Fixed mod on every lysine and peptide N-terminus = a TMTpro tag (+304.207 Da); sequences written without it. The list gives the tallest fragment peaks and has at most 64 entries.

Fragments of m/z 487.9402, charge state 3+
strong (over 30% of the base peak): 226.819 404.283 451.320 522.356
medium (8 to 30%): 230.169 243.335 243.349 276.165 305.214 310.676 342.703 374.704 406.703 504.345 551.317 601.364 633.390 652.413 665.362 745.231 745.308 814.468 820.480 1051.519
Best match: VM[Oxidation]NM[Oxidation]QAK (prob. 0.99)
Formula: C49[13C]14H110N12[15N]4O18S2
Matched intensity: 45%
Precursor neutral mass: 1460.799 Da
Fragment matches: 451.320 = y1 | 522.356 = y2 | 404.283 = b1 | 551.317 = b2 | 665.362 = b3 | 504.345 = y2-H2O | 633.390 = y3-NH3 | 601.364 = b3-CH4SO | 305.214 = tag ion

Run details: Digestion: trypsin. Spectra from Orbitrap Fusion Lumos.